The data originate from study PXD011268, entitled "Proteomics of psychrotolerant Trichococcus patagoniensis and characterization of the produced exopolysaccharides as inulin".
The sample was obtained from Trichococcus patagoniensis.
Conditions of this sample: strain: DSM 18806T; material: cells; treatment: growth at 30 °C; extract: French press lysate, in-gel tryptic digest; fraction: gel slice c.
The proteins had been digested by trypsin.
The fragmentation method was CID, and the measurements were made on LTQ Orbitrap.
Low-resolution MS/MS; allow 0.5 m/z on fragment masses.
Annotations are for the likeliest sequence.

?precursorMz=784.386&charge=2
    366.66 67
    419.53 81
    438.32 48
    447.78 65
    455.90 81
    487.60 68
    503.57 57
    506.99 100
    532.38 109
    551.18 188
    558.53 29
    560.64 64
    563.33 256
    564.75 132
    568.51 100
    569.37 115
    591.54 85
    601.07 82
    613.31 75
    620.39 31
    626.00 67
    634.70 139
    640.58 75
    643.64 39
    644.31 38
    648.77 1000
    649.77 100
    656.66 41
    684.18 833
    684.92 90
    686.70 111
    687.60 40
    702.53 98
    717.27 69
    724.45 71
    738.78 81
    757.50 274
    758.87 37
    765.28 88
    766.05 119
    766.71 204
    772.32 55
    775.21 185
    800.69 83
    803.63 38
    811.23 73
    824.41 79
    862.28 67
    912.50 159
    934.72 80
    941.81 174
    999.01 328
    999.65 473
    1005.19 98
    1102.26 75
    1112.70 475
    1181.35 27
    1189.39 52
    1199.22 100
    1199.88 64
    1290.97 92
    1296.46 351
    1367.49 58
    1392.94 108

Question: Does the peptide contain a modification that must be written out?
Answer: Negative.

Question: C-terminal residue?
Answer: Arginine, R.

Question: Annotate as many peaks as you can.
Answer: y4 = 563.33 | y6 = 765.28 | y7 = 912.50 | y8 = 999.65 | y9 = 1112.70 | y11 = 1296.46 | y11^2 = 648.77 | y12 = 1367.49 | y12^2 = 684.18 | b6 = 569.37 | b8 = 803.63 | b9 = 934.72 | y10-18^2 = 591.54 | b5-18 = 438.32 | b6-18 = 551.18

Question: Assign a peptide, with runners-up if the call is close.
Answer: ISAPSLSFMADSWR
Match confidence: 99%